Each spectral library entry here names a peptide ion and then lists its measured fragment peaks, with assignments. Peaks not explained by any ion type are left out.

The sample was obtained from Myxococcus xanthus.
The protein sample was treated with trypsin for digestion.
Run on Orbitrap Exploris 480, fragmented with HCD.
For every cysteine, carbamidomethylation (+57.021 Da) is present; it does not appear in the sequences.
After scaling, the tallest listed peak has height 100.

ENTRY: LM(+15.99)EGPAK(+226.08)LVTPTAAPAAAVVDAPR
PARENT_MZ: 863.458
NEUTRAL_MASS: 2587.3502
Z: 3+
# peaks
966.5369 : 100 <y10>
1306.7113 : 44 <y14>
485.2306 : 31 <b7++>
969.4506 : 24 <b7>
1037.5770 : 20 <y11>
653.8600 : 19 <y14++>
1407.7627 : 19 <y15>
1282.6553 : 18 <b10>
483.7732 : 17 <y10++>
1181.6074 : 16 <b9>
343.2091 : 16 <y3>
341.1822 : 15 <internal PTAA>
1082.5392 : 14 <b8>
252.1348 : 13 <internal PTA-H2O>
270.1447 : 12 <internal PTA>
541.7743 : 12 <b8++>
641.8291 : 11 <b10++>
1264.6479 : 10 <b10-H2O>
798.4525 : 10 <y8>
1108.6162 : 10 <y12>
727.4142 : 9 <y7>
704.3818 : 9 <y15++>
656.3676 : 8 <y6>
557.3021 : 8 <y5>
869.4834 : 7 <y9>
1209.6627 : 6 <y13>
311.1704 : 6 <internal AAPA>
313.1870 : 5 <internal AAAV>
458.2357 : 4 <y4>
615.2819 : 4 <b6>
905.4562 : 4 <b7-CH4SO>
272.1708 : 4 <y2>
371.1941 : 4 <internal TPTA>
632.8265 : 3 <b10-H2O++>
1622.8234 : 3 <b14>
519.2906 : 3 <y11++>
END
Confidence: 0.85

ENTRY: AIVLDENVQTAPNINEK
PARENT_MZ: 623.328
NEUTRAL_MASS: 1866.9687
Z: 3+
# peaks
714.3774 : 100 <y6>
886.4692 : 41 <y8>
614.3125 : 37 <y11++>
785.4216 : 29 <y7>
997.4873 : 21 <y9-NH3>
357.6921 : 19 <y6++>
1014.5137 : 18 <y9>
284.1978 : 18 <b3>
755.3904 : 12 <b7>
996.5020 : 12 <y9-H2O>
390.1992 : 11 <y3>
498.7567 : 11 <y9-H2O++>
833.4333 : 10 <y15-H2O++>
854.4528 : 10 <b8>
1113.5840 : 10 <y10>
END
Confidence: 0.99